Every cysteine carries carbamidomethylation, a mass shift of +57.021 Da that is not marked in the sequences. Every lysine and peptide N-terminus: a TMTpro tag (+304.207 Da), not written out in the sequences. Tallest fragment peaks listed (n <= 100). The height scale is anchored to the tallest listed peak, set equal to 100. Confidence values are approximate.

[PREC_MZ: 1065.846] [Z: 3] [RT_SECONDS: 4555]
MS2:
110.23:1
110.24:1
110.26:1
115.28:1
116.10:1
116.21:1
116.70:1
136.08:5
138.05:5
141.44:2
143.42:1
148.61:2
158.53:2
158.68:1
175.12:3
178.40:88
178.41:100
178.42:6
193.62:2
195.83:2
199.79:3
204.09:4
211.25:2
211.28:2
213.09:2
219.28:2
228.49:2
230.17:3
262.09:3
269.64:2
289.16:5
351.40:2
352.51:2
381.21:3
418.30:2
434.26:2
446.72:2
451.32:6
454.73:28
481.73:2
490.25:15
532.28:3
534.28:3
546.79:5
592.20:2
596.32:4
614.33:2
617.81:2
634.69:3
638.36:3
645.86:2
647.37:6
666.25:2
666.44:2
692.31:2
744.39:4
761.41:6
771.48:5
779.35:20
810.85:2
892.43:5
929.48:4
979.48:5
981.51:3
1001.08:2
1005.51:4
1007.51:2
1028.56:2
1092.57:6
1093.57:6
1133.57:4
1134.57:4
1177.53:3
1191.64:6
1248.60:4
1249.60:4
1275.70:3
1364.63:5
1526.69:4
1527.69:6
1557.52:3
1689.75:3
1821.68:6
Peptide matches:
* DNINM(+15.99)ALVVDTYYDDQLISCGSVNR (prob. 99%)
PTMs: oxidation on M5
Molecular formula: C129[13C]7H216N34[15N]2O48S2
Calculated mass: 3194.5185 Da
Backbone bonds with an ion: 17 of 24
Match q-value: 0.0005
Observed mass: 3194.516 Da
Peak assignments: 136.08 Imm-Y, 175.12 y1, 289.16 y2, 446.72 y8²⁺, 532.28 y5, 534.28 b2, 647.37 b3, 692.31 y6, 744.39 b4-NH3, 761.41 b4, 779.35 y7, 892.43 y8, 979.48 b6, 1005.51 y9, 1092.57 b7, 1093.57 b7 M+1, 1133.57 y10, 1134.57 y10 M+1, 1191.64 b8, 1248.60 y11, 1249.60 y11 M+1, 1526.69 y13, 1527.69 y13 M+1, 1689.75 y14

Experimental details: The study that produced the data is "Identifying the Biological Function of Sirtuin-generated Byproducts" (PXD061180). The sample is from Homo sapiens. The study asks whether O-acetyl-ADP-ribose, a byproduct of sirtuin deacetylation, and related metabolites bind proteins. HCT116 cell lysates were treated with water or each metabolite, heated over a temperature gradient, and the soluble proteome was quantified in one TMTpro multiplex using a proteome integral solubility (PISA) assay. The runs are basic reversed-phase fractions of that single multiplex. Sample details: strain: HCT116; material: cell lysate; extract: soluble fraction after 48-58 °C heat gradient; multiplexed treatments: water control, O-acetyl-ADP-ribose, ADP-ribose, nicotinamide, NAD, AMP (1 mM each). For digestion, trypsin was used. Fragmentation by HCD; spectra measured on Orbitrap Fusion Lumos.